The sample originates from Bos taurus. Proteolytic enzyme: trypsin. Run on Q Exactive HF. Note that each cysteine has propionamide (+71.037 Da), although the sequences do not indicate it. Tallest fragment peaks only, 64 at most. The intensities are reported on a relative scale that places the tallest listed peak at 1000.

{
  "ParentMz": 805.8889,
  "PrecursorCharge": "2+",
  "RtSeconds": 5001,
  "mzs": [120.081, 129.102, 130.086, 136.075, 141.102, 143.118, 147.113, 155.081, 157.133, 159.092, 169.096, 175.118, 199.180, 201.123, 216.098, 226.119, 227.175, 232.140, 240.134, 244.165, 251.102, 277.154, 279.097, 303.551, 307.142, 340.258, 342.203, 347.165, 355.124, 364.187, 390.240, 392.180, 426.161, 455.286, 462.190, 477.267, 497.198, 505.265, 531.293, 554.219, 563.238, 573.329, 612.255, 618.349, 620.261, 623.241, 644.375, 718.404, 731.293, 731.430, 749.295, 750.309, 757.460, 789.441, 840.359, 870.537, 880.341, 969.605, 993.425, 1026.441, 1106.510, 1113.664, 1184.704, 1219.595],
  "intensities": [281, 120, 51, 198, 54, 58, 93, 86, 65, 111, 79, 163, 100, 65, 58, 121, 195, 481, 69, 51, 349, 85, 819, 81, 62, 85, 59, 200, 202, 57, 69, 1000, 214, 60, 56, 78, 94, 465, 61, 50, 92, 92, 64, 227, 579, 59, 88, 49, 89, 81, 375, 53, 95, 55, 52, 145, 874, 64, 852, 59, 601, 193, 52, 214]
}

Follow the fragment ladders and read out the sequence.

At charge 2+, a precursor m/z of 805.8889 gives a neutral mass of 1609.763 Da.

From a start of water plus a proton (19.018), the y ions read from the C-terminal end:
y1 175.118: +156.100 = R
y2 232.140: +57.022 = G
y3 347.165: +115.025 = D
y4 462.190: +115.025 = D
y5 563.238: +101.048 = T
y6 620.261: +57.023 = G
y7 749.295: +129.034 = E
y8 880.341: +131.046 = M
y9 993.425: +113.084 = L/I
y10 1106.510: +113.085 = L/I
y11 1219.595: +113.085 = L/I
Taking the last y ion from MH+ leaves 391.18 = an unread stretch

b ladder, starting at 1.007 for a proton, read from the N-terminus:
b2 279.097: +278.090 = a gap that could be D + Y, or F + M, or M + M(+15.99)
b3 392.180: +113.083 = L/I
b4 505.265: +113.085 = L/I
b5 618.349: +113.084 = L/I
b6 731.430: +113.081 = L/I

From these steps alone: [278.090]LLLLMEGTDDGR. Mass does not tell L from I, so L stands for either.

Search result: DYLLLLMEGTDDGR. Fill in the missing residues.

278.090 Da is DY, whose residues add up to 278.090.
Total: 1609.766 Da calculated, 1609.763 Da from the precursor.

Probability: 99%
Identified fragments: 175.12 (y1); 232.14 (y2); 347.17 (y3); 462.19 (y4); 563.24 (y5); 620.26 (y6); 749.30 (y7); 880.34 (y8); 993.43 (y9); 1106.51 (y10); 1219.60 (y11); 279.10 (b2); 392.18 (b3); 505.27 (b4); 618.35 (b5); 731.43 (b6); 731.29 (y7-H2O); 251.10 (a2); 364.19 (a3); 477.27 (a4); 199.18 (internal LL-CO); 227.18 (internal LL); 277.15 (internal YL); 340.26 (internal LLL); 390.24 (internal YLL); 136.08 (immonium Y)